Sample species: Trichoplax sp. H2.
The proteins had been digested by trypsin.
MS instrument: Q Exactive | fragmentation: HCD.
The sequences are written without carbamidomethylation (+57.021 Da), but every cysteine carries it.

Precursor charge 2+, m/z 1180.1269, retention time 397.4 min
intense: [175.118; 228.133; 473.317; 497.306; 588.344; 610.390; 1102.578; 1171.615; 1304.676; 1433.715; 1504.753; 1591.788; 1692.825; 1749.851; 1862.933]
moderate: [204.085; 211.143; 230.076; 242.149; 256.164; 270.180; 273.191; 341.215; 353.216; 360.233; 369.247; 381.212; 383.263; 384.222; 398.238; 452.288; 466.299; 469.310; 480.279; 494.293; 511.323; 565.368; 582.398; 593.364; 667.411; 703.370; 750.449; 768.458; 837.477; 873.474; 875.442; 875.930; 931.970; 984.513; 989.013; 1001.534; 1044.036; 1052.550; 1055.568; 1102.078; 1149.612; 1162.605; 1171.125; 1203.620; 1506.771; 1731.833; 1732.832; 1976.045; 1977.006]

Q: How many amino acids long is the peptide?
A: Residues: 23.

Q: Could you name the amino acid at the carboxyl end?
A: That is arginine (R).

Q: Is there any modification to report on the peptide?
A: No modifications to list.

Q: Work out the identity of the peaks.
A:
m/z 175.118: y1
m/z 360.233: y3
m/z 473.317: y4
m/z 588.344: y5
m/z 703.370: y6
m/z 873.474: y8
m/z 1001.534: y9
m/z 1102.578: y10
m/z 1203.620: y11
m/z 1304.676: y12
m/z 1433.715: y13
m/z 1504.753: y14
m/z 1591.788: y15
m/z 1692.825: y16
m/z 1749.851: y17
m/z 1862.933: y18
m/z 931.970: y18^2
m/z 1052.550: y20^2
m/z 1102.078: y21^2
m/z 256.164: b3
m/z 384.222: b4
m/z 497.306: b5
m/z 610.390: b6
m/z 667.411: b7
m/z 768.458: b8
m/z 1055.568: b11
m/z 984.513: y9-17
m/z 1731.833: y17-18
m/z 1732.832: y17-17
m/z 1044.036: y20-17^2
m/z 480.279: b5-17
m/z 593.364: b6-17
m/z 750.449: b8-18
m/z 837.477: b9-18
m/z 469.310: a5
m/z 582.398: a6
m/z 1171.125: precursor-18^2
m/z 1171.615: precursor-17^2
m/z 228.133: int(VQ)
m/z 242.149: int(QL)
m/z 341.215: int(VQL)

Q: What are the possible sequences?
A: GVVQLLGTSAETTTQGLDDLGKR, 99%

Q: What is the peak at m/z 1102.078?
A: The peak at m/z 1102.078 is the ion y21^2, which here means the last 21 residues (VQLLGTSAETTTQGLDDLGKR), charge 2+.

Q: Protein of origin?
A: Fructose-bisphosphate aldolase (TRIADDRAFT_38271, B3S803, Trichoplax adhaerens), residues 109 to 131.

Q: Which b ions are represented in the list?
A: b3, b4, b5, b6, b7, b8 and b11.